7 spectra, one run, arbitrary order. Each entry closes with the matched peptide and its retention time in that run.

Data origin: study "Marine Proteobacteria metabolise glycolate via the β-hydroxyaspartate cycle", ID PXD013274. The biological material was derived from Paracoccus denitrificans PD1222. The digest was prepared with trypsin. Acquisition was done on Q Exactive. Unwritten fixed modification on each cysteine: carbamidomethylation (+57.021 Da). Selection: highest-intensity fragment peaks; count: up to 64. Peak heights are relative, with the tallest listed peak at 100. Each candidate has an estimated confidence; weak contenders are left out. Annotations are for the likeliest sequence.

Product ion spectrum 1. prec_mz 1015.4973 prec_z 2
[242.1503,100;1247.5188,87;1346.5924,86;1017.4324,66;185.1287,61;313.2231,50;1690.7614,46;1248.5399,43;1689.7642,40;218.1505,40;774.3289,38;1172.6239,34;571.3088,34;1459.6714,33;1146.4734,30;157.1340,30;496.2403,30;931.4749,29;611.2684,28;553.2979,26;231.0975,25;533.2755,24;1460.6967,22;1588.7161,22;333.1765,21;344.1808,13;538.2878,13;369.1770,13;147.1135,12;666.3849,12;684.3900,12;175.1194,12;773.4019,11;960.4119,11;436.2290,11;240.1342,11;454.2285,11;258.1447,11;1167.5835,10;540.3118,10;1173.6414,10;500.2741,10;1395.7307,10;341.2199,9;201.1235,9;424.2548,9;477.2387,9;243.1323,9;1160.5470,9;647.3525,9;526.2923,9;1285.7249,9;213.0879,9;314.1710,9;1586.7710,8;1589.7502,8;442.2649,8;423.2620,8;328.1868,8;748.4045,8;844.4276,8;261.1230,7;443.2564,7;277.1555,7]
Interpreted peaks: 147.11 (y1 +K), 218.15 (y2 +A), 333.18 (y3 +D), 496.24 (y4 +Y), 611.27 (y5 +D), 774.33 (y6 +Y), 960.41 (y7 +W), 1017.43 (y8 +G), 1146.47 (y9 +E), 1247.52 (y10 +T), 1346.59 (y11 +V), 1459.67 (y12 +I), 1588.72 (y13 +E), 1689.76 (y14 +T), 185.13 (b2 +AL), 242.15 (b3 +G), 341.22 (b4 +V), 442.26 (b5 +T), 571.31 (b6 +E), 684.39 (b7 +I), 201.12 (y2-NH3), 424.25 (b5-H2O), 553.30 (b6-H2O), 666.38 (b7-H2O), 157.13 (a2), 313.22 (a4), 213.09 (int(TE-H2O)), 231.10 (int(TE)), 240.13 (int(GVT-H2O)), 243.13 (int(EI)), 258.14 (int(GVT)), 344.18 (int(TEI)), 1690.76 (y14 isotope)
Potential peptides: {"ALGVTEIVTEGWYDYDAK": 0.90}
RT: 105.4 min

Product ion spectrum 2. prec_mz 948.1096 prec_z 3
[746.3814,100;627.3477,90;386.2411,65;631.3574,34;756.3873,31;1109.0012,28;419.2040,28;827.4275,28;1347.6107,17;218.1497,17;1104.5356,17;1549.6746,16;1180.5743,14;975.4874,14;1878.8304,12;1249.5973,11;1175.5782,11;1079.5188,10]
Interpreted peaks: 218.15 (y2 +AK), 386.24 (y4 +PA), 627.35 (y7 +PGS), 756.39 (y8 +E), 827.43 (y9 +A), 1079.52 (y11 +DH), 1180.57 (y12 +T), 419.20 (b3 +RFD), 631.36 (b5 +VI), 746.38 (b6 +D), 975.49 (b9 +GTA), 1104.54 (b10 +E), 1175.58 (b11 +A), 1347.61 (b13 +GD), 1549.67 (b15 +SD), 1878.83 (b18 +ITD)
Potential peptides: {"RFDVIDGTAEAGDSDITDHAEPGSPAAK": 0.99}
RT: 51.4 min

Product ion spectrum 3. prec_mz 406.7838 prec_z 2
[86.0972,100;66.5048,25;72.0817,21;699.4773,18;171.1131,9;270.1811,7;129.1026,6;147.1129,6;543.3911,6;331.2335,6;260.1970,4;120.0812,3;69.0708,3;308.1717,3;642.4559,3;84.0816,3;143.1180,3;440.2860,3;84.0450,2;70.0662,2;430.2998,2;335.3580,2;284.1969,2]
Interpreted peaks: 147.11 (y1 +K), 260.20 (y2 +L), 331.23 (y3 +A), 430.30 (y4 +V), 543.39 (y5 +L), 642.46 (y6 +V), 699.48 (y7 +G), 171.11 (b2 +IG), 270.18 (b3 +V), 129.10 (y1-H2O), 143.12 (a2), 284.20 (int(LVA)), 72.08 (imm V), 84.08 (imm K-NH3), 86.10 (imm L/I)
Potential peptides: {"IGVLVALK": 0.99}
RT: 71.2 min

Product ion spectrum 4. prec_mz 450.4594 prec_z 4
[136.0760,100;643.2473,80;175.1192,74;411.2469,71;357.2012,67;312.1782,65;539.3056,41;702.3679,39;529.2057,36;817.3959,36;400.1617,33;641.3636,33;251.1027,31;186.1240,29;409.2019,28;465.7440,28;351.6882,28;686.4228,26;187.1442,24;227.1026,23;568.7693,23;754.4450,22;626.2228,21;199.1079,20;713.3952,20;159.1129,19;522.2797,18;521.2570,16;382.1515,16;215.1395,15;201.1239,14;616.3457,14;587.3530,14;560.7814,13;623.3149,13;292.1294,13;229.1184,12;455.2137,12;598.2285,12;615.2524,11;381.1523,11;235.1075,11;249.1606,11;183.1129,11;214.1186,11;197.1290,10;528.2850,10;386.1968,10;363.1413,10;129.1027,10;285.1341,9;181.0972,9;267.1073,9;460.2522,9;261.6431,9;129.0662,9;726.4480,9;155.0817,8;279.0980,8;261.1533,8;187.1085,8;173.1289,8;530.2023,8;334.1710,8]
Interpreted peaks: 175.12 (y1 +R), 312.18 (y2 +H), 411.25 (y3 +V), 539.31 (y4 +Q), 702.37 (y5 +Y), 351.69 (y5^2), 817.40 (y6 +D), 409.20 (y6^2), 465.74 (y7^2 +L), 386.20 (y9^3 +PE), 400.16 (b3 +DFH), 529.21 (b4 +E), 643.25 (b5 +N), 522.28 (y4-NH3), 261.64 (y4-NH3^2), 521.26 (y8-H2O^2), 382.15 (b3-H2O), 626.22 (b5-NH3), 235.11 (a2), 615.25 (a5), 199.11 (int(PE-CO)), 201.12 (int(LD-CO)), 227.10 (int(PE)), 229.12 (int(LD)), 251.10 (int(DY-CO)), 267.11 (int(HE)), 279.10 (int(DY)), 285.13 (int(FH)), 292.13 (int(YQ)), 363.14 (int(HEN-H2O)), 381.15 (int(HEN)), 455.21 (int(PELD)), 136.08 (imm Y)
Potential peptides: {"DFHENPELDYQVHR": 0.99}
RT: 38.9 min

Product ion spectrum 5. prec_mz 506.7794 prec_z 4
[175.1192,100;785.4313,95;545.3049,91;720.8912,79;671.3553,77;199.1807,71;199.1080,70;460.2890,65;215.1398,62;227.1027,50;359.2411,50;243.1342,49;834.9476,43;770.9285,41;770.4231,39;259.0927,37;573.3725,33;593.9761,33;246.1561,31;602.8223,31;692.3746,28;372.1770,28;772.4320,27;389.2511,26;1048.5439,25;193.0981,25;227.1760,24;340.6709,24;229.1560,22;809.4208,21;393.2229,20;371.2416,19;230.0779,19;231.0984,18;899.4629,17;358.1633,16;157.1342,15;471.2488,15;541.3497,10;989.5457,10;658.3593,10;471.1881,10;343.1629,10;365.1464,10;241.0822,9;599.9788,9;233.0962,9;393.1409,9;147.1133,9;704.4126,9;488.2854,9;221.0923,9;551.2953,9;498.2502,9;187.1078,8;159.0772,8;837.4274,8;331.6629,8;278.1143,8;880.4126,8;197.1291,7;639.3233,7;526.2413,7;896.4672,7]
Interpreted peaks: 175.12 (y1 +R), 246.16 (y2 +A), 359.24 (y3 +L), 488.29 (y4 +E), 545.30 (y5 +G), 692.37 (y6 +F), 1048.54 (y10), 602.82 (y11^2 +R), 671.36 (y12^2 +H), 720.89 (y13^2 +V), 770.42 (y14^2 +V), 834.95 (y15^2 +E), 899.46 (y16^2 +E), 599.98 (y16^3), 227.18 (b2 +IL), 658.36 (b12-NH3^2), 199.18 (a2), 159.08 (int(GT)), 215.14 (int(LE-CO)), 231.10 (int(EE-CO)), 241.08 (int(EE-H2O)), 243.13 (int(LE)), 259.09 (int(EE)), 358.16 (int(EEV)), 372.18 (int(LEE)), 471.25 (int(LEEV)), 770.93 (y14^2 isotope)
Potential peptides: {"ILEEVVHRPGTTFGELAR": 0.99}
RT: 61.0 min

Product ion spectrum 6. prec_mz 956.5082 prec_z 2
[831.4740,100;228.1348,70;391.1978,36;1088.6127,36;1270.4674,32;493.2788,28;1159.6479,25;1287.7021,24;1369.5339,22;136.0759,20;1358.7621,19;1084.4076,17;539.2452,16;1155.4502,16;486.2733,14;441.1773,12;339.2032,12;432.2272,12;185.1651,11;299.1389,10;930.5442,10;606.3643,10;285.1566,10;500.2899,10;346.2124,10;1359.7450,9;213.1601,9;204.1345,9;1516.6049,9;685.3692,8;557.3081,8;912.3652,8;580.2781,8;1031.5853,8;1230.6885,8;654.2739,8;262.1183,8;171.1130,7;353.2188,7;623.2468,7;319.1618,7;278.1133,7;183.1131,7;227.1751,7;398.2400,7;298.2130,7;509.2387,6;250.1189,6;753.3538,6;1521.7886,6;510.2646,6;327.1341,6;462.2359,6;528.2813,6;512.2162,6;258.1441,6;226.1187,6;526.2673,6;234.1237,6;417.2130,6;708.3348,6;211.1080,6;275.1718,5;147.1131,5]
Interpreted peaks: 147.11 (y1 +K), 275.17 (y2 +Q), 346.21 (y3 +A), 493.28 (y4 +F), 606.36 (y5 +I), 831.47 (y8 +PGA), 930.54 (y9 +V), 1031.59 (y10 +T), 1088.61 (y11 +G), 1159.65 (y12 +A), 1230.69 (y13 +A), 1287.70 (y14 +G), 228.13 (b2 +LN), 391.20 (b3 +Y), 753.35 (b7), 258.14 (y2-NH3), 211.11 (b2-NH3), 226.12 (int(PGA)), 250.12 (int(NY-CO)), 278.11 (int(NY)), 299.14 (int(YY-CO)), 327.13 (int(YY)), 339.20 (int(PGAI)), 441.18 (int(NYY)), 486.27 (int(PGAIF)), 512.22 (int(NYYA)), 557.31 (int(PGAIFA)), 136.08 (imm Y)
Potential peptides: {"LNYYAGAAGTVPGAIFAQK": 0.90}
Probable co-eluting peptide: IGLNFVDAGDEEDGYDGK [z=2] - 171.11 (b2), 204.13 (y2), 319.16 (y3), 398.24 (b4), 539.25 (y5), 654.27 (y6), 912.37 (y8), 1084.41 (y10), 1155.45 (y11), 1270.47 (y12), 1369.53 (y13), 1516.60 (y14)
RT: 85.7 min

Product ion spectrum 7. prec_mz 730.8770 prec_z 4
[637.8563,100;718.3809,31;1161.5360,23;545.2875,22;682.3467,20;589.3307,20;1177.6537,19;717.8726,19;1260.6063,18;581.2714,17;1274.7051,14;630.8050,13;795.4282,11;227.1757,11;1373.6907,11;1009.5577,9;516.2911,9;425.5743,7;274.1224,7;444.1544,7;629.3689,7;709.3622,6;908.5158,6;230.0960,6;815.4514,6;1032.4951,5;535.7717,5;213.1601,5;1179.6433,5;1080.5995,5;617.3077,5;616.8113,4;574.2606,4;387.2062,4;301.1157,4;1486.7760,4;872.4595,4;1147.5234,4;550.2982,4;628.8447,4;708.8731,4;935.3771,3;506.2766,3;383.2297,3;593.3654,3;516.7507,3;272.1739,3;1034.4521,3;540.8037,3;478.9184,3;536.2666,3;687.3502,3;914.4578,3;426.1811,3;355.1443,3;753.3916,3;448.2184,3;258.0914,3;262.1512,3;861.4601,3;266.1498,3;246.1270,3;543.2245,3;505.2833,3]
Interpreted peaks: 545.29 (y5), 682.35 (y6 +H), 795.43 (y7 +I), 908.52 (y8 +L), 1009.56 (y9 +T), 505.28 (y9^2), 1080.60 (y10 +A), 540.80 (y10^2), 1177.65 (y11 +P), 589.33 (y11^2), 1274.71 (y12 +P), 637.86 (y12^2), 425.57 (y12^3), 717.87 (y13^2 +C), 478.92 (y13^3), 227.18 (b2 +LL), 550.30 (b5 +ADH), 872.46 (b9), 1032.50 (b10 +C), 516.75 (b10^2), 1161.54 (b11 +E), 581.27 (b11^2), 1260.61 (b12 +V), 630.81 (b12^2), 1373.69 (b13 +L), 687.35 (b13^2), 1486.78 (b14 +I), 708.87 (y13-H2O^2), 709.36 (y13-NH3^2), 213.16 (int(VL)), 230.10 (int(CP-CO)), 246.13 (int(IC-CO)), 258.09 (int(CP)), 266.15 (int(PAP)), 274.12 (int(IC)), 355.14 (int(CPP)), 383.23 (int(PATL)), 387.21 (int(LIC)), 426.18 (int(CPPA)), 444.15 (int(PGCE)), 543.22 (int(PGCEV)), 593.37 (int(PPATLI)), 718.38 (y13^2 isotope)
Potential peptides: {"LLADHPAPGCEVLICPPATLIHPMAAR": 0.99}
RT: 91.3 min